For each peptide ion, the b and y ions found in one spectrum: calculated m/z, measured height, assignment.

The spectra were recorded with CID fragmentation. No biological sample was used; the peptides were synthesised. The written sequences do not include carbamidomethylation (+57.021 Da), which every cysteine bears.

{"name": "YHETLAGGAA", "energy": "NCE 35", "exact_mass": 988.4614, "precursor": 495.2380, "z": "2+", "mass": [161.092, 218.114, 275.135, 301.130, 346.172, 415.196, 430.172, 450.714, 459.256, 531.220, 560.304, 644.304, 715.341, 772.362, 829.384, 900.421], "abundance": [2, 1, 5, 1, 5, 8, 1, 100, 2, 1, 1, 7, 15, 4, 13, 6], "annotation": ["y2", "y3", "y4", "b2", "y5", "b8^2+", "b3", "b9^2+", "y6", "b4", "y7", "b5", "b6", "b7", "b8", "b9"]}

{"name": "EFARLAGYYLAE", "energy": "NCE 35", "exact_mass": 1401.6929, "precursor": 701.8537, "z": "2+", "mass": [219.098, 277.118, 332.182, 348.155, 495.245, 504.257, 528.280, 536.267, 563.798, 592.809, 617.341, 628.327, 637.332, 658.308, 688.378, 715.330, 745.399, 786.367, 899.451, 908.462, 1055.552, 1071.526, 1126.589, 1184.610, 1255.647], "abundance": [10, 6, 8, 6, 48, 3, 3, 24, 3, 65, 7, 100, 3, 9, 20, 6, 8, 4, 2, 72, 3, 32, 3, 36, 6], "annotation": ["y2", "b2", "y3", "b3", "y4", "b4", "y9^2+", "b9^2+", "y10^2+", "b10^2+", "b5", "b11^2+", "y11^2+", "y5", "b6", "y6", "b7", "y7", "y8", "b8", "y9", "b9", "y10", "b10", "b11"]}

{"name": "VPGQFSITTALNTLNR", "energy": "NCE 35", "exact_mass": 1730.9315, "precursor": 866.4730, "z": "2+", "mass": [289.162, 382.208, 402.246, 502.280, 503.294, 529.277, 616.309, 617.337, 729.393, 730.421, 801.458, 816.939, 830.441, 902.505, 931.488, 1002.525, 1003.553, 1115.609, 1116.637, 1203.669, 1229.652, 1350.738, 1443.784, 1478.796, 1535.818, 1557.827, 1632.870], "abundance": [2, 6, 8, 1, 10, 8, 3, 27, 11, 34, 28, 72, 2, 36, 2, 7, 100, 6, 30, 57, 4, 38, 2, 2, 14, 2, 1], "annotation": ["y2", "b4", "y3", "y9^2+", "y4", "b5", "b6", "y5", "b7", "y6", "y7", "y15^2+", "b8", "y8", "b9", "b10", "y9", "b11", "y10", "y11", "b12", "y12", "b14", "y13", "y14", "b15", "y15"]}

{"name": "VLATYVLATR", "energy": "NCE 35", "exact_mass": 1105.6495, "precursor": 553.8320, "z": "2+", "mass": [175.119, 213.160, 276.167, 284.197, 347.204, 385.245, 447.756, 460.288, 504.298, 559.356, 647.376, 722.420, 760.460, 823.467, 831.497, 894.504, 932.545, 1007.588], "abundance": [4, 22, 17, 9, 34, 11, 7, 30, 5, 35, 16, 32, 22, 29, 15, 100, 5, 2], "annotation": ["y1", "b2", "y2", "b3", "y3", "b4", "y8^2+", "y4", "y9^2+", "y5", "b6", "y6", "b7", "y7", "b8", "y8", "b9", "y9"]}

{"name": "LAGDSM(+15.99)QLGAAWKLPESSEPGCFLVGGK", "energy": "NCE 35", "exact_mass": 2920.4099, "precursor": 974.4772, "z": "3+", "mass": [357.177, 360.224, 444.209, 467.744, 473.308, 575.782, 591.244, 619.298, 620.377, 673.332, 683.819, 719.303, 729.874, 732.345, 778.401, 780.407, 788.887, 832.387, 837.429, 842.922, 852.935, 886.438, 889.408, 929.954, 934.482, 945.975, 960.445, 981.493, 994.475, 1017.012, 1031.483, 1043.001, 1045.522, 1063.524, 1071.512, 1102.064, 1150.556, 1151.528, 1166.094, 1217.562, 1225.062, 1237.588, 1239.611, 1281.604, 1283.127, 1331.138, 1345.657, 1359.649, 1366.631, 1369.152, 1388.159, 1458.741, 1463.683, 1576.768], "abundance": [2, 3, 1, 3, 3, 2, 2, 2, 3, 3, 1, 4, 21, 57, 5, 4, 17, 10, 6, 4, 33, 7, 4, 8, 100, 10, 9, 2, 6, 12, 10, 5, 42, 11, 3, 7, 14, 11, 8, 14, 3, 12, 13, 5, 10, 4, 8, 2, 4, 3, 1, 20, 42, 4], "annotation": ["b4", "y4", "b5", "y9^2+", "y5", "y11^2+", "b6", "y12^2+", "y6", "b13^2+", "y13^2+", "b7", "b14^2+", "y14^2+", "b15^2+", "y7", "y15^2+", "b8", "y8", "b16^2+", "y16^2+", "b17^2+", "b9", "b18^2+", "y9", "y17^2+", "b10", "y18^2+", "b19^2+", "y19^2+", "b11", "b20^2+", "y20^2+", "y10", "b21^2+", "y21^2+", "y11", "b22^2+", "y22^2+", "b12", "b23^2+", "y12", "y23^2+", "b24^2+", "y24^2+", "b25^2+", "b13", "b26^2+", "y13", "y26^2+", "b27^2+", "b14", "y14", "y15"]}

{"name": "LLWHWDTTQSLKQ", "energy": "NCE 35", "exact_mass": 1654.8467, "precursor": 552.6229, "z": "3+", "mass": [227.175, 275.171, 302.177, 352.701, 388.255, 403.224, 426.214, 475.287, 476.737, 527.261, 591.291, 603.346, 622.307, 634.807, 691.349, 704.394, 715.347, 736.393, 755.396, 771.889, 805.441, 851.420, 952.468, 1053.515, 1381.690], "abundance": [18, 16, 13, 16, 22, 4, 9, 93, 33, 47, 40, 60, 4, 31, 20, 11, 100, 2, 89, 16, 4, 11, 18, 11, 9], "annotation": ["b2", "y2", "y5^2+", "y6^2+", "y3", "y7^2+", "b6^2+", "y4", "b7^2+", "b8^2+", "b9^2+", "y5", "y10^2+", "b10^2+", "b11^2+", "y6", "y11^2+", "b5", "b12^2+", "y12^2+", "y7", "b6", "b7", "b8", "b11"]}

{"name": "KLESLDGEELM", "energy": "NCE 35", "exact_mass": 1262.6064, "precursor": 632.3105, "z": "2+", "mass": [242.186, 263.142, 371.229, 372.200, 392.185, 436.722, 458.261, 501.243, 521.228, 557.785, 571.345, 578.249, 686.372, 693.276, 743.393, 806.360, 872.436, 893.392, 1001.479, 1022.435, 1114.563], "abundance": [2, 18, 13, 4, 5, 2, 4, 21, 2, 93, 29, 9, 24, 16, 4, 4, 31, 16, 96, 5, 100], "annotation": ["b2", "y2", "b3", "b7^2+", "y3", "b8^2+", "b4", "b9^2+", "y4", "b10^2+", "b5", "y5", "b6", "y6", "b7", "y7", "b8", "y8", "b9", "y9", "b10"]}